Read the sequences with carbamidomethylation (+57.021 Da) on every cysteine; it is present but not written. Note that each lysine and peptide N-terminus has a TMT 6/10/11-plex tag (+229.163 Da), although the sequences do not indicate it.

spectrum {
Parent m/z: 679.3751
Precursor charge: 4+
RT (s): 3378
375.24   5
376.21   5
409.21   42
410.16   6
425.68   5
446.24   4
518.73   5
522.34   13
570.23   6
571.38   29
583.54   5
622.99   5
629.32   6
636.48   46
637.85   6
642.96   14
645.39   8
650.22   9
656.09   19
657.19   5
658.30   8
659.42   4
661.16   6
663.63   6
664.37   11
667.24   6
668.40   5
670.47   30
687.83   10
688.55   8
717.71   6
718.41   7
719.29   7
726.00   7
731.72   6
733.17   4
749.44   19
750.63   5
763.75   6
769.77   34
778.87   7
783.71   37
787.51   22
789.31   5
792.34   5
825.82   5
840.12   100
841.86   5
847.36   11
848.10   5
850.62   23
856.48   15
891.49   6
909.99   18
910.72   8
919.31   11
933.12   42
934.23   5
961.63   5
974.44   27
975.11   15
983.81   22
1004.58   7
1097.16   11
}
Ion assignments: 375.24 y6++, 409.21 y3, 410.16 y3 isotope, 522.34 y4, 571.38 b8++ or y14+++, 629.32 b4, 636.48 y5, 670.47 b10++, 688.55 y11++, 749.44 y6, 750.63 y6 isotope, 783.71 b12++, 787.51 y13++, 840.12 b13++, 850.62 y7, 891.49 b6, 933.12 b14++, 974.44 b15-H2O++, 983.81 b15++, 1004.58 b7, 1097.16 b17++
Proposed peptides:
1) GGWVYVLHPTPELWTLNLPHR [firm, 99%]
Modified residues: only the fixed ones
Formula: C127[13C]4H193N32[15N]O30
Precursor error: +0.6 ppm
Matched intensity: 59%
Protein match: tRNA (adenine(58)-N(1))-methyltransferase catalytic subunit TRMT61A (TRMT61A, Q96FX7)
Observed mass: 2713.471 Da
Residues the ladder does not order: G1-V4, Y5-V6, P9-T10, P11-E12, P19-R21

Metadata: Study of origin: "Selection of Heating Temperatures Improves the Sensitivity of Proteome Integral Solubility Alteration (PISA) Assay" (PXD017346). Sample organism: Homo sapiens. Sample conditions: material: cell line lysate. Enzyme: trypsin. Setup: Orbitrap Fusion, CID. Low-resolution MS/MS; allow 0.5 m/z on fragment masses.